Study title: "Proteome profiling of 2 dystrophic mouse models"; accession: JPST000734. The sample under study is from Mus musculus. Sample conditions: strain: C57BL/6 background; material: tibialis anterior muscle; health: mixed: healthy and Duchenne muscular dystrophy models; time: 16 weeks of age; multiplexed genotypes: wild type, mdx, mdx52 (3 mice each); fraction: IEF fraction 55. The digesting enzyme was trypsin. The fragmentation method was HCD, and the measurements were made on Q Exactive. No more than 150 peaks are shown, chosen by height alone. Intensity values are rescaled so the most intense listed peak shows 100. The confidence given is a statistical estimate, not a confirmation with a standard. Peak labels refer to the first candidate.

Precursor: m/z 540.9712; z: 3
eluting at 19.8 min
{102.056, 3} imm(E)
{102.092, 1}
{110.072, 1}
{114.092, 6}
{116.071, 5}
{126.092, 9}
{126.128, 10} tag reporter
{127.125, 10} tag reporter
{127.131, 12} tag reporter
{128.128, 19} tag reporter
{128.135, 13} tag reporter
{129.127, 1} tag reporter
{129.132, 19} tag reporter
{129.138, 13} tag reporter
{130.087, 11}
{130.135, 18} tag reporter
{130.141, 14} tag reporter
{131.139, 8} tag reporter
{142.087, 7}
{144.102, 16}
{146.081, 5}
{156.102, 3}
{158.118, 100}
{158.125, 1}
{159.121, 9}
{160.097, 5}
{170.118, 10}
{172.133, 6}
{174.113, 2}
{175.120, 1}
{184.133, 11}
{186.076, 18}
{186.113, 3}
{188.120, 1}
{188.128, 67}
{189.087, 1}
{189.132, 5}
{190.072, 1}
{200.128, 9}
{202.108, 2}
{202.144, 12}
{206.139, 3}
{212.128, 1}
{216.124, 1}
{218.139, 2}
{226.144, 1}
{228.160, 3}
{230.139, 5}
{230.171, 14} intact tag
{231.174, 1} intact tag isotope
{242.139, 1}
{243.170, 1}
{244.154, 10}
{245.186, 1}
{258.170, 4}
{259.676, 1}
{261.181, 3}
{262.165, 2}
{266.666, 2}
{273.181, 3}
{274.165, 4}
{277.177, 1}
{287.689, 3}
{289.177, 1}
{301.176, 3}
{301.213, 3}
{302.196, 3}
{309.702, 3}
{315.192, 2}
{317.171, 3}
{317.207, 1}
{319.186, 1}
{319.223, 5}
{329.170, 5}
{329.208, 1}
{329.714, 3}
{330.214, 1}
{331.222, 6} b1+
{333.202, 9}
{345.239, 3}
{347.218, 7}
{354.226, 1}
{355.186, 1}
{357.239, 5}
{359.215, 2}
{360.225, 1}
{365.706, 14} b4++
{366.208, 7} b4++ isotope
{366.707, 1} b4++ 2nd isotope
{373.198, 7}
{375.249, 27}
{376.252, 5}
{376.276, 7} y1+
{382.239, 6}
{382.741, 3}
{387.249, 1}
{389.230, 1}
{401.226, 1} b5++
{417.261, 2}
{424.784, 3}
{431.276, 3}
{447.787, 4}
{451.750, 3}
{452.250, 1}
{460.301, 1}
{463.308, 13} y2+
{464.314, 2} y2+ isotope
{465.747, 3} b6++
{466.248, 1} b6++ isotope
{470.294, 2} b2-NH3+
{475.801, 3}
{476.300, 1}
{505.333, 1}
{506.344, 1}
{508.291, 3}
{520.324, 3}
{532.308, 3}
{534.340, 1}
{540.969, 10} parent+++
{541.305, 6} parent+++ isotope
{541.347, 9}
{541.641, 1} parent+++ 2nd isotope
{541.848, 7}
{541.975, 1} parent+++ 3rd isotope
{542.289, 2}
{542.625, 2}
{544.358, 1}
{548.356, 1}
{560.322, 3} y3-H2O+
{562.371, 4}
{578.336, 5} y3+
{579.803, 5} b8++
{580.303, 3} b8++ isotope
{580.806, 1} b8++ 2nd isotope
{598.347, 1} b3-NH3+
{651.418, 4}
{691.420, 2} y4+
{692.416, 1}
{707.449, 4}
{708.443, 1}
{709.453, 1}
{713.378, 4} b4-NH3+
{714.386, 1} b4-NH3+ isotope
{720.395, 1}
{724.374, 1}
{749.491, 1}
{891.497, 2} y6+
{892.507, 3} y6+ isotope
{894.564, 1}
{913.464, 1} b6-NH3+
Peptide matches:
#1 [+229.1629]-TRQDAELDSK[+229.1629] - 90%
Modified residues: a TMT 6/10/11-plex tag on the N-terminus and a TMT 6/10/11-plex tag on K10
Monoisotopic mass: 1619.8884 Da
Precursor mass error: +2.0 ppm
Intensity explained: 32%
Cleavages seen: 7 of 9
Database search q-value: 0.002
Source protein: Zinc finger transcription factor Trps1 (Trps1, Q925H1)
Protein positions: 254-263
Taxon: Mus musculus
Order taken from the database: R2-D4